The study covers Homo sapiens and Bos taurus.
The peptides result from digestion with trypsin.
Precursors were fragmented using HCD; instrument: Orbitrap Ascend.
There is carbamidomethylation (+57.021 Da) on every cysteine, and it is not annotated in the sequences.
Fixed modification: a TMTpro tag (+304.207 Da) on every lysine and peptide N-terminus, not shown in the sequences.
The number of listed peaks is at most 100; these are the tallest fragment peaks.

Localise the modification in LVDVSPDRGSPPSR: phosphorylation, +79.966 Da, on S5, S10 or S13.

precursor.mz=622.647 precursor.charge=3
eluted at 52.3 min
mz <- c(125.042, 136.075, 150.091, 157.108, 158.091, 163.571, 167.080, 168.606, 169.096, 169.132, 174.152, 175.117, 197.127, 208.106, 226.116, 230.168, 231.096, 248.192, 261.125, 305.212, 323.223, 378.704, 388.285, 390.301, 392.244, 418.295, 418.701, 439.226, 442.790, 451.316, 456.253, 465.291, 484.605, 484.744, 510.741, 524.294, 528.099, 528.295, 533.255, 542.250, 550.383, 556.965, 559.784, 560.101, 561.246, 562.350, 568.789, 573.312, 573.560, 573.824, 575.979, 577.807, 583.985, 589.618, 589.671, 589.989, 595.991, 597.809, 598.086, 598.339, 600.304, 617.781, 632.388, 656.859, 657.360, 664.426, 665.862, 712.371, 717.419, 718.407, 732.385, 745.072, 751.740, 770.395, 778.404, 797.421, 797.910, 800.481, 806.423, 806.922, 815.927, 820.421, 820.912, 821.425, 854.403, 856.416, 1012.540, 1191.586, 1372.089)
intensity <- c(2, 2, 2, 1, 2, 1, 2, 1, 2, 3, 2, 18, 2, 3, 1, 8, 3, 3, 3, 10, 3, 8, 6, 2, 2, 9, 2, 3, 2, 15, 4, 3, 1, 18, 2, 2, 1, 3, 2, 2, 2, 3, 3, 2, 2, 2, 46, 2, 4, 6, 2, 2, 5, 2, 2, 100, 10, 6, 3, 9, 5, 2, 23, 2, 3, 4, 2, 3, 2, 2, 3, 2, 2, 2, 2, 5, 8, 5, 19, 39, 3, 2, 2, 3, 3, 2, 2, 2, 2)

Answer: S5 (LVDVS(ph)PDRGSPPSR). Take y7++ at 378.704, y9++ at 484.744 and y6+ at 600.304: this evidence fits S5 and not S10. ion(s): y7++ at 378.704, y9++ at 484.744 and y6+ at 600.304 | fits: S5 | does not fit: S13.

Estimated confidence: 99%
Marked peaks: y1-H2O+ at 157.11 | y1-NH3+ at 158.09 | y1+ at 175.12 | whole tag at 305.21 | y7++ at 378.70 | a1+ at 390.30 | b1+ at 418.30 | y4-NH3+ at 439.23 | y4+ at 456.25 | y9++ at 484.74 | y11-H3PO4++ at 568.79 | precursor-H3PO4+++ at 589.99 | y6+ at 600.30 | y11++ at 617.78 | b3+ at 632.39 | b10-H3PO4++ at 656.86 | b10-H3PO4++ iso1 at 657.36 | b13-H3PO4++ at 797.42 | b5-H3PO4+ at 800.48 | y8-NH3+ at 854.40